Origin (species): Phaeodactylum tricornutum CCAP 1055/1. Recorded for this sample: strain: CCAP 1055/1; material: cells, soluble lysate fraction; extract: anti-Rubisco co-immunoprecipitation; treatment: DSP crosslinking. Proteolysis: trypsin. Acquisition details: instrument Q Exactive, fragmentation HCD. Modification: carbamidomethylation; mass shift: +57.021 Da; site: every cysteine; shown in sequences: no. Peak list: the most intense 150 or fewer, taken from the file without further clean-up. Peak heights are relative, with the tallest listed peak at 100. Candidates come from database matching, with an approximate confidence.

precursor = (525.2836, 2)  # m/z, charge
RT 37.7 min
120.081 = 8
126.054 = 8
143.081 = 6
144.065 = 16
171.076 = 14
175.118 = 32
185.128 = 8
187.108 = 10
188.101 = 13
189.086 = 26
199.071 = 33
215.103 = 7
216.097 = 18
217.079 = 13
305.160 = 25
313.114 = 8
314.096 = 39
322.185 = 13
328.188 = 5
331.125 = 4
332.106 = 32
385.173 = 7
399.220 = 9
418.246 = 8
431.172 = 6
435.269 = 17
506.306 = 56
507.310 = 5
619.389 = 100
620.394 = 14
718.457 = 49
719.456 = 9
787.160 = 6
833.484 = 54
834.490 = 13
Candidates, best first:
1) N[Deamidated]TDVLALFR: almost certain, 99%
Formula: C47H76N12O15; Species: Phaeodactylum tricornutum; Order not fixed by the main ion series: N1-T2
Assigned peaks: 120.08 is Imm-F | 175.12 is y1 | 185.13 is internal-LA | 187.11 is internal-DV-28 | 189.09 is a2 | 199.07 is b2-18 | 215.10 is internal-DV | 217.08 is b2 | 305.16 is y2-17 | 314.10 is b3-18 | 322.19 is y2 | 328.19 is internal-DVL | 332.11 is b3 | 399.22 is internal-DVLA | 418.25 is y3-17 | 431.17 is b4 | 435.27 is y3 | 506.31 is y4 | 507.31 is y4 M+1 | 619.39 is y5 | 620.39 is y5 M+1 | 718.46 is y6 | 719.46 is y6 M+1 | 833.48 is y7 | 834.49 is y7 M+1